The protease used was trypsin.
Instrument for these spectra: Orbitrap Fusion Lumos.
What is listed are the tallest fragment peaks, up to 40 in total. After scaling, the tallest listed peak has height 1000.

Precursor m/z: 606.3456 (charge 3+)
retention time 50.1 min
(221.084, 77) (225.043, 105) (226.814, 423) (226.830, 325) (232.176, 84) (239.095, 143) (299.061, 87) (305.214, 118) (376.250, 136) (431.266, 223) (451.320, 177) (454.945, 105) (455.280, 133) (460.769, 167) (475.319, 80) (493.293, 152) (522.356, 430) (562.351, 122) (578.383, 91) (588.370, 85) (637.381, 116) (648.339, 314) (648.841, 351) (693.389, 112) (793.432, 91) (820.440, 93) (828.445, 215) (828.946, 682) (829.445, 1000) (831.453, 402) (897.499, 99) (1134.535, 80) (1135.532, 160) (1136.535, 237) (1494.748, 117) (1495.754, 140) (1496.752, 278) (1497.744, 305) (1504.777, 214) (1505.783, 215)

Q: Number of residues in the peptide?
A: Peptide length = 11 residues.

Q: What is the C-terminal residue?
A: It is lysine (K).

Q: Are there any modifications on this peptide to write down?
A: Yes. Mods: a TMTpro tag on the N-terminus, deamidation on N9 and a TMTpro tag on K11.

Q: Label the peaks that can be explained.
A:
522.36 → y2
648.84 → b9^2+ isotope
648.34 → b9^2+
451.32 → y1
460.77 → b6^2+
376.25 → b1
562.35 → b3
305.21 → intact tag
637.38 → y3
693.39 → b4
897.50 → y5
475.32 → b2

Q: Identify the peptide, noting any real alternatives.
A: [TMTpro]-AVSMARPYN[Deamidated]AK[TMTpro]
Probability correct: 99%
Other candidates: none in contention

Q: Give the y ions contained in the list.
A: y1, y2, y3 and y5.

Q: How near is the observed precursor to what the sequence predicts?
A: Against the calculated m/z of 606.3460, the error is -0.7 ppm.

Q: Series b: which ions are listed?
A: b1, b2, b3, b4, b6 and b9.

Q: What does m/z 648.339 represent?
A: The peak at m/z 648.339 is assigned to b9^2+, which represents the first 9 residues (AVSMARPYN), charge 2+.